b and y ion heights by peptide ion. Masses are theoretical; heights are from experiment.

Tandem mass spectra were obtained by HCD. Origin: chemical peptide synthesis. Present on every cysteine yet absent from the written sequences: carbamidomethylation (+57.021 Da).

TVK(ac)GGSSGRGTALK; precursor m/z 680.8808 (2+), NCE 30
147.11: 10% "y_1"
201.12: 8% "b_2"
260.20: 5% "y_2"
331.23: 2% "y_3"
371.23: 13% "b_3"
428.25: 2% "b_4"
467.26: 1% "y_10++"
485.27: 1% "b_5"
489.30: 1% "y_5"
495.77: 1% "y_11++"
515.77: 2% "b_11++"
551.29: 5% "b_12++"
572.30: 4% "b_6"
580.82: 100% "y_12++"
607.83: 3% "b_13++"
630.36: 9% "y_13++"
702.43: 3% "y_7"
789.46: 5% "y_8"
872.46: 1% "b_9"
876.49: 4% "y_9"
933.51: 8% "y_10"
990.53: 46% "y_11"
1030.53: 2% "b_11"
1101.56: 7% "b_12"
1160.64: 22% "y_12"
1214.65: 10% "b_13"

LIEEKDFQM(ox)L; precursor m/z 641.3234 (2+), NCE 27
227.18: 45% "b_2"
279.14: 25% "y_2"
356.22: 8% "b_3"
407.20: 6% "y_3"
438.23: 3% "b_7++"
485.26: 3% "b_4"
502.26: 5% "b_8++"
554.26: 3% "y_4"
575.78: 6% "b_9++"
584.78: 4% "y_9++"
728.38: 5% "b_6"
797.39: 11% "y_6"
875.45: 6% "b_7"
926.43: 20% "y_7"
1003.51: 14% "b_8"
1055.47: 100% "y_8"
1150.54: 3% "b_9"
1168.56: 9% "y_9"

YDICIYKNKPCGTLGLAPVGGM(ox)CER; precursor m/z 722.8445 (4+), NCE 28
175.12: 5% "y_1"
279.10: 9% "b_2"
304.16: 1% "y_2"
306.12: 3% "y_4++"
334.63: 2% "y_5++"
363.14: 4% "y_6++"
392.18: 7% "b_3"
412.67: 2% "y_7++"
461.20: 100% "y_8++"
464.19: 5% "y_3"
496.72: 8% "y_9++"
552.21: 19% "b_4"
595.29: 3% "b_15+++"
611.23: 2% "y_4"
638.31: 2% "y_12++"
665.30: 14% "b_5"
668.25: 11% "y_5"
725.27: 77% "y_6"
824.34: 20% "y_7"
828.36: 5% "b_6"
863.92: 2% "b_14++"
892.43: 21% "b_15++"
921.39: 35% "y_8"
948.97: 17% "b_16++"
984.49: 26% "b_17++"
1198.59: 2% "b_9"